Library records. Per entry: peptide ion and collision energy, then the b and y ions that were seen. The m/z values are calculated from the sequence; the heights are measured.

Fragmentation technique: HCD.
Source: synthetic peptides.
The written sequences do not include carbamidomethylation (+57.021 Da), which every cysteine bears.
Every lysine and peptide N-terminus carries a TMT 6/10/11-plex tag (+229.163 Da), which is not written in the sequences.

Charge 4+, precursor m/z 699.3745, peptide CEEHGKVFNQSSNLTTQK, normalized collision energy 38
252.671 | 7% = y2^2
303.195 | 7% = y3^2
376.276 | 83% = y1
390.201 | 6% = b1
393.176 | 14% = b4^2
400.546 | 16% = b6^3
421.687 | 8% = b5^2
433.569 | 22% = b7^3
482.592 | 15% = b8^3
504.334 | 68% = y2
519.243 | 15% = b2
520.606 | 37% = b9^3
563.292 | 50% = b10^3
592.303 | 26% = b11^3
600.316 | 37% = b6^2
605.382 | 100% = y3
621.314 | 9% = b12^3
648.286 | 28% = b3
649.850 | 33% = b7^2
659.328 | 49% = b13^3
697.023 | 9% = b14^3
706.430 | 83% = y4
716.404 | 4% = y15^3
723.384 | 27% = b8^2
780.406 | 34% = b9^2
785.345 | 8% = b4
819.514 | 9% = y5
844.435 | 17% = b10^2
887.951 | 10% = b11^2
931.467 | 8% = b12^2
933.557 | 5% = y6
988.488 | 33% = b13^2
1020.589 | 3% = y7
1045.031 | 3% = b14^2

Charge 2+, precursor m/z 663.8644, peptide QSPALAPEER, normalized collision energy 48
175.119 | 100% = y1
304.162 | 76% = y2
358.229 | 71% = b1
433.204 | 1% = y3
445.261 | 36% = b2
530.257 | 17% = y4
542.314 | 3% = b3
601.294 | 8% = y5
613.351 | 38% = b4
714.378 | 3% = y6
726.435 | 17% = b5
785.415 | 2% = y7
797.472 | 6% = b6
882.468 | 10% = y8
969.500 | 5% = y9

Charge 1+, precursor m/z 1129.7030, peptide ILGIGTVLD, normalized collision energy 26
343.254 | 16% = b1
456.338 | 34% = b2
513.360 | 22% = b3
626.444 | 60% = b4
683.465 | 22% = b5
784.513 | 40% = b6
787.456 | 13% = y8
883.581 | 92% = b7
996.665 | 100% = b8